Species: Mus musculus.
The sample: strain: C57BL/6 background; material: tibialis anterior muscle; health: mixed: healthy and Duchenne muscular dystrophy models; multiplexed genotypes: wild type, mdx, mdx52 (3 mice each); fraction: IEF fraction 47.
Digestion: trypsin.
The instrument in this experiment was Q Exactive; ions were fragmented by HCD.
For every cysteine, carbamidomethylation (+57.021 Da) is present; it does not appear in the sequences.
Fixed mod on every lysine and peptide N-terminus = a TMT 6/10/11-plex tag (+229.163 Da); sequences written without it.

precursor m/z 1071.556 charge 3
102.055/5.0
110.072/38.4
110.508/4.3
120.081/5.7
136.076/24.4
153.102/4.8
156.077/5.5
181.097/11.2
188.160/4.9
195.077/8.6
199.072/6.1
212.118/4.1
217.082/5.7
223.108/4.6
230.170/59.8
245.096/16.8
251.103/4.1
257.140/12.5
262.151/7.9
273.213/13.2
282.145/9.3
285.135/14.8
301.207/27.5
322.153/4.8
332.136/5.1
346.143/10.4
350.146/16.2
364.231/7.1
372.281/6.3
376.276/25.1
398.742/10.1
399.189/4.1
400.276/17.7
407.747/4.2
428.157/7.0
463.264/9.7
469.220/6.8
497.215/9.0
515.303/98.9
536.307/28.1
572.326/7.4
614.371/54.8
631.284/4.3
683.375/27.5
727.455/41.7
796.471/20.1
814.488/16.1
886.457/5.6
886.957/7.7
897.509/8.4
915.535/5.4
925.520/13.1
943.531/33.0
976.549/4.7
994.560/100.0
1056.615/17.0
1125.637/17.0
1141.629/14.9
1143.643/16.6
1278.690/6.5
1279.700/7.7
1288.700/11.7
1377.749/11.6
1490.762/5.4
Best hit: AVDVLSELSYAPM(+15.99)TPDHFPTLFCK, 0.99
Modifications: oxidation on M13
Monoisotopic mass: 3211.6339 Da
Intensity explained: 84%
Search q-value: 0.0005
From protein: Pyruvate dehydrogenase phosphatase regulatory subunit, mitochondrial (Pdpr, Q7TSQ8)
Residues: 630-653
Measured neutral mass: 3211.646 Da
Order not shown by the fragments: Y10-A11, P12-T14, P15-D16, T20-L21
Labelled peaks: 376.276 y1; 536.307 y2; 683.375 y3; 897.509 y5; 994.560 y6; 1141.629 y7; 1278.690 y8; 1490.762 y10; 301.207 b1; 400.276 b2; 515.303 b3; 614.371 b4; 727.455 b5; 814.488 b6; 943.531 b7; 1056.615 b8; 1143.643 b9; 1377.749 b11; 976.549 y6-18; 925.520 b7-18; 1125.637 b9-18; 1288.700 b10-18; 273.213 a1; 372.281 a2; 915.535 a7; 199.072 int(SE-18); 217.082 int(SE); 223.108 int(SY-28); 245.096 int(PM(+15.99)); 251.103 int(SY); 257.140 int(HF-28); 285.135 int(HF); 346.143 int(PM(+15.99)T); 350.146 int(PDH); 497.215 int(PDHF); 102.055 E immonium; 110.072 H immonium; 120.081 F immonium; 136.076 Y immonium; 230.170 cleaved tag; 1279.700 y8 13C